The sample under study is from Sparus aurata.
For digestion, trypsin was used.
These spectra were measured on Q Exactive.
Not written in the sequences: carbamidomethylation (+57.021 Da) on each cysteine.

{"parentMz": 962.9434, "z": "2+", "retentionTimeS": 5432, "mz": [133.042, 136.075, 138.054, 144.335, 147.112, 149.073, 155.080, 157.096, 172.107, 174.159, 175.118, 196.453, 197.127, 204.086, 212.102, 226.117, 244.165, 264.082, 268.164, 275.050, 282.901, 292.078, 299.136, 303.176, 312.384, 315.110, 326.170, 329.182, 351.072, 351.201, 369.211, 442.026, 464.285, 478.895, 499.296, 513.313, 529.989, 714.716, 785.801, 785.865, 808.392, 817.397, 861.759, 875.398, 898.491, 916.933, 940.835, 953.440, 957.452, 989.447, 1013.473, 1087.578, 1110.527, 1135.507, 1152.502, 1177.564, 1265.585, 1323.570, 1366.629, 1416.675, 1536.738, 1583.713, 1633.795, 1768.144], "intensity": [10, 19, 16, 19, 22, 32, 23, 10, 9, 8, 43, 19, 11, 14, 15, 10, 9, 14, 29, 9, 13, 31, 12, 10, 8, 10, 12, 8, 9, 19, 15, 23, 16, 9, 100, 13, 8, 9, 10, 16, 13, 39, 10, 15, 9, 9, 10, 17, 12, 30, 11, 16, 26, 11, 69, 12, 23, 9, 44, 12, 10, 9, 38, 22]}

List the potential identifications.
MCPGLTIYNCTDPVQR
ID confidence: 99%

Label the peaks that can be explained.
imm(C(cam)) = 133.042, imm(Y) = 136.075, internal PG = 155.080, y1 = 175.118, internal PV = 197.127, a2 = 264.082, internal PGL = 268.164, b2 = 292.078, y2 = 303.176, internal CPG = 315.110, internal PGLT = 369.211, y4 = 499.296, y14-H2O 2+ = 808.392, y14 2+ = 817.397, y7 = 875.398, y8 = 989.447, y9 = 1152.502, y10 = 1265.585, y11 = 1366.629, y13 = 1536.738, y14 = 1633.795

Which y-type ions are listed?
y1, y2, y4, y7, y8, y9, y10, y11, y13 and y14.

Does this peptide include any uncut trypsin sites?
Count: 0.